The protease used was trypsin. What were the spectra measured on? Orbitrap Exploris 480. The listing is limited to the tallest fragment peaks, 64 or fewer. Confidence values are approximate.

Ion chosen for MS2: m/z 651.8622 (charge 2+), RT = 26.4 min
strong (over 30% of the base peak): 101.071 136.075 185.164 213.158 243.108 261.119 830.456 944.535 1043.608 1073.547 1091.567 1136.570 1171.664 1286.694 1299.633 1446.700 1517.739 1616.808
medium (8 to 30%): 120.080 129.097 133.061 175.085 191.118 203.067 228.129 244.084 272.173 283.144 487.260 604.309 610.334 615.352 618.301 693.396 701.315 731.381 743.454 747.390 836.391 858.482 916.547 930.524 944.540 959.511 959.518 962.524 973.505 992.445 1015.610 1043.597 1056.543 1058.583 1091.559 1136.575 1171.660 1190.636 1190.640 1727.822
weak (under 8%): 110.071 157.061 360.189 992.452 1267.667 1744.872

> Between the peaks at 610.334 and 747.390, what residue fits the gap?
Difference 137.056, in line with histidine (H) (residue mass 137.059).

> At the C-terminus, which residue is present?
N = asparagine.

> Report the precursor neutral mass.
1301.710 Da [(m/z − 1.00728) × 2].

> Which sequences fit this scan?
IVETLHHLVQN
Reliability: 99%

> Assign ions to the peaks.
* 101.071 = imm(Q)
* 110.071 = imm(H)
* 133.061 = y1
* 185.164 = a2
* 213.158 = b2
* 243.108 = y2-H2O
* 261.119 = y2
* 360.189 = y3
* 610.334 = y5
* 693.396 = b6
* 747.390 = y6
* 830.456 = b7
* 1073.547 = y9-NH3

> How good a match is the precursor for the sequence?
Computed m/z 651.8619, giving +0.5 ppm error.

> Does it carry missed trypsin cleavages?
No site was missed.